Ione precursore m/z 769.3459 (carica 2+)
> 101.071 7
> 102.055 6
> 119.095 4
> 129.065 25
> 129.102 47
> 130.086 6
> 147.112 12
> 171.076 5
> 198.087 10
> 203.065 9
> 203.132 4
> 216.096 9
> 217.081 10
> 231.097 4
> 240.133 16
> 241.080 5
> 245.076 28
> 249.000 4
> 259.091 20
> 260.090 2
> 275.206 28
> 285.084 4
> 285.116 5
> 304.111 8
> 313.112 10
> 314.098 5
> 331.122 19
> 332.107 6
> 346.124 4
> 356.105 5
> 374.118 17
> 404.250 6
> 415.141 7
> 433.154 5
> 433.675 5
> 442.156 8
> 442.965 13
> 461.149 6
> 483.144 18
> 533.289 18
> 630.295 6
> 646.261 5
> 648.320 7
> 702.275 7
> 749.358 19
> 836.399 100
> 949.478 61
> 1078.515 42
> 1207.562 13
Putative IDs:
1. AGSDEELSTDEEKK: near certain, 99%
Calculated mass: 1536.6791 Da; Bond coverage: 12 of 13; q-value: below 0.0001; Precursor neutral mass: 1536.677 Da; Order not shown by the fragments: A1-G2
Assigned peaks: 836.399 = y7, 949.478 = y8, 129.102 = y1-H2O, 1078.515 = y9, 275.206 = y2, 245.076 = int(DE), 129.065 = b2, 259.091 = int(EE), 749.358 = y6, 331.122 = b4, 533.289 = y4, 374.118 = int(DEE), 1207.562 = y10, 147.112 = y1, 217.081 = int(TD), 313.112 = b4-H2O, 198.087 = b3-H2O, 203.065 = int(SD), 216.096 = b3, 442.156 = b5-H2O, 304.111 = int(STD), 648.320 = y5, 101.071 = a2, 130.086 = y1-NH3, 332.107 = int(SDE), 102.055 = immonium E, 461.149 = int(SDEE), 404.250 = y3, 241.080 = int(EE-H2O), 433.154 = int(STDE), 356.105 = int(DEE-H2O), 314.098 = int(SDE-H2O), 346.124 = int(TDE), 231.097 = int(EE-CO)

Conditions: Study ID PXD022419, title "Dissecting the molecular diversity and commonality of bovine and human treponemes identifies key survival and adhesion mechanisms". Sample conditions: material: cell pellet. The digest was prepared with trypsin. Acquired on Q Exactive.